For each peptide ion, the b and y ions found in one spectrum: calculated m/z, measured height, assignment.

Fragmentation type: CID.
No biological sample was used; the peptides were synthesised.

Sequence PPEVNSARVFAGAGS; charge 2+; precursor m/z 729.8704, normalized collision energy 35
234.108	7	y3
291.130	36	y4
324.155	144	b3
362.167	77	y5
418.225	24	y9++
423.224	122	b4
426.222	83	b8++
461.741	18	y10++
475.756	84	b9++
509.235	146	y6
537.267	139	b5
549.291	261	b10++
568.296	33	y12++
584.809	364	b11++
608.304	87	y7
613.320	192	b12++
624.299	248	b6
632.818	81	y13++
648.838	776	b13++
677.349	999	b14++
681.344	381	y14++
695.336	49	b7
764.405	137	y8
835.442	186	y9
851.437	115	b8
922.474	340	y10
950.505	117	b9
1036.517	499	y11
1097.574	146	b10
1135.585	362	y12
1168.611	117	b11
1225.632	41	b12
1264.628	191	y13
1296.670	22	b13
1353.691	3	b14
1361.681	291	y14

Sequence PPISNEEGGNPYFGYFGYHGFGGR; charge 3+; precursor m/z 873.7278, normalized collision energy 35
289.162	17	y3
308.197	47	b3
315.659	34	y6++
395.229	26	b4
397.191	34	y7++
425.701	89	y8++
436.230	71	y4
493.252	344	y5
499.236	112	y9++
509.272	46	b5
580.767	99	y10++
609.278	171	y11++
630.311	399	y6
638.314	157	b6
682.812	305	y12++
764.344	45	y13++
767.357	156	b7
793.374	265	y7
812.870	577	y14++
824.378	96	b8
850.395	710	y8
881.400	51	b9
898.402	55	y16++
926.913	96	y17++
991.434	102	y18++
995.443	999	b10
997.464	568	y9
1055.956	101	y19++
1063.966	315	b19++
1092.477	158	b20++
1092.496	158	b11
1112.977	88	y20++
1156.493	173	y21++
1160.527	209	y10
1166.011	58	b21++
1194.521	60	b22++
1213.035	24	y22++
1217.549	739	y11
1223.032	52	b23++
1255.559	195	b12
1364.617	401	y12
1402.627	113	b13
1459.649	97	b14
1527.680	63	y13
1622.712	49	b15
1624.733	37	y14
1769.781	20	b16
1826.802	11	b17
1989.865	19	b18

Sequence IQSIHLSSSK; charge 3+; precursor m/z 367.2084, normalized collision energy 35
147.113	10	y1
234.145	4	y2
242.150	253	b2
261.150	29	y5++
290.166	112	b5++
321.177	14	y3
329.680	212	y6++
346.708	40	b6++
386.222	47	y7++
390.224	7	b7++
408.209	81	y4
429.738	999	y8++
433.740	10	b8++
442.266	10	b4
477.256	32	b9++
493.767	334	y9++
521.293	102	y5
579.325	30	b5
658.352	42	y6
771.436	3	y7
858.468	2	y8

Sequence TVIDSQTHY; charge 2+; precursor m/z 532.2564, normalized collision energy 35
182.081	6	y1
201.123	290	b2
314.207	59	b3
318.143	1	y5++
319.140	13	y2
375.656	1	y6++
420.188	35	y3
429.234	30	b4
432.198	184	y7++
441.719	28	b8++
481.733	9	y8++
516.266	10	b5
548.246	15	y4
635.278	76	y5
644.325	16	b6
745.373	6	b7
750.305	255	y6
863.389	999	y7
882.432	15	b8
962.458	3	y8